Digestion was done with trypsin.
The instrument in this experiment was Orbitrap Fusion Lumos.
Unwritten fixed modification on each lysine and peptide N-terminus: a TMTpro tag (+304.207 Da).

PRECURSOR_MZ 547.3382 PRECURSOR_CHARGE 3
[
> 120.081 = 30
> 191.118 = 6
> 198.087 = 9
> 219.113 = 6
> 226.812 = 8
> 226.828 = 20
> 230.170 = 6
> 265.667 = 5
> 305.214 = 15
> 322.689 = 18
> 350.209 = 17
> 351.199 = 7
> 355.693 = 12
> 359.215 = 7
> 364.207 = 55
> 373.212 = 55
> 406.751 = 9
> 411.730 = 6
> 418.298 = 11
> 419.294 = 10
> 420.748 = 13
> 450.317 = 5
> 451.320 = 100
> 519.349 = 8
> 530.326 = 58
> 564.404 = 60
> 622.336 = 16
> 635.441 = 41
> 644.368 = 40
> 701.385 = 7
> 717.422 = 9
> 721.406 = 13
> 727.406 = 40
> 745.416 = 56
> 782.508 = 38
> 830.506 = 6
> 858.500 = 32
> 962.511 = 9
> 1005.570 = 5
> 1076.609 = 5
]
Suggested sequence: PQNTLFAIK, probability 0.99
Calculated mass: 1638.9954 Da
Backbone bonds with an ion: 7 of 8
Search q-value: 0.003
Precursor neutral mass: 1638.993 Da
Termini: one end was not made by the enzyme
Order not fixed by the main ion series: P1-Q2
Peak annotations: 120.08 (imm F), 191.12 (internal FA-CO), 219.11 (internal FA), 305.21 (tag ion), 451.32 (y1), 530.33 (b2), 564.40 (y2), 635.44 (y3), 644.37 (b3), 717.42 (a4), 727.41 (b4-H2O), 745.42 (b4), 782.51 (y4), 830.51 (a5), 858.50 (b5), 1005.57 (b6), 1076.61 (b7)